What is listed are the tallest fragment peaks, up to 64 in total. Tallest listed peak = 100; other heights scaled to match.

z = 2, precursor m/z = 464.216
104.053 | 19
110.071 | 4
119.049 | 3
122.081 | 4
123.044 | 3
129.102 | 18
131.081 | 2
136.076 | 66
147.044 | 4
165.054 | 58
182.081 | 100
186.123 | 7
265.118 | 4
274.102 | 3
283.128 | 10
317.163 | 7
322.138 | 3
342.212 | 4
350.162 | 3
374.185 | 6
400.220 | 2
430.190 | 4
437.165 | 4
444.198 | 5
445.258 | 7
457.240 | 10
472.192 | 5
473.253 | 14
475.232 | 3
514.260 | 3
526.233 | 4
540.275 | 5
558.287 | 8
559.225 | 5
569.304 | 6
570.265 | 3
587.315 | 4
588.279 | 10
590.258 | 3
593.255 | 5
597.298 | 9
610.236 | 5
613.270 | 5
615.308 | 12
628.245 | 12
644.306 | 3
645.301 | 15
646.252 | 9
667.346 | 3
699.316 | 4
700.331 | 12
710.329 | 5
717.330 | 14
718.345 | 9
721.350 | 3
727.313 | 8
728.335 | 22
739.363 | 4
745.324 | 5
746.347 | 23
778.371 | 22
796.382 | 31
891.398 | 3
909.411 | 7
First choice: MGKGVDGTY
Assignment confidence: high
Other candidates: none close
Monoisotopic mass: 926.4168 Da | Intensity explained: 58% | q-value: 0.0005 | Protein match: Histone-lysine N-methyltransferase, H3 lysine-36 specific (NSD1, Q96L73) | Neutral mass: 926.417 Da | Stretches of unproven order: none
Labelled peaks:
| m/z | ion |
|---|---|
| 182.081 | y1 +Y |
| 283.128 | y2 +T |
| 739.363 | y7 |
| 796.382 | y8 +G |
| 317.163 | b3 +MGK |
| 374.185 | b4 +G |
| 473.253 | b5 +V |
| 588.279 | b6 +D |
| 645.301 | b7 +G |
| 746.347 | b8 +T |
| 265.118 | y2-H2O |
| 322.138 | y3-H2O |
| 437.165 | y4-H2O |
| 593.255 | y6-H2O |
| 721.350 | y7-H2O |
| 778.371 | y8-H2O |
| 570.265 | b6-H2O |
| 728.335 | b8-H2O |
| 445.258 | a5 |
| 186.123 | internal GK |
| 274.102 | internal DGT |
| 342.212 | internal GKGV |
| 400.220 | internal KGVD |
| 104.053 | immonium M |
| 136.076 | immonium Y |

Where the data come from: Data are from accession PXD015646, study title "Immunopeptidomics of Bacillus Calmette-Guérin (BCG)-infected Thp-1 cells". Experimental condition: organism: Homo sapiens infected with Mycobacterium bovis BCG; strain: THP-1; material: macrophage-like cells (PMA-differentiated); treatment: infection with BCG-GFP; extract: HLA class I-bound peptides (W6/32 immunoprecipitation); fraction: pooled odd HPLC fractions. Digestion protocol: none (no protease). The mass spectrometer used for acquisition was Orbitrap Fusion Lumos.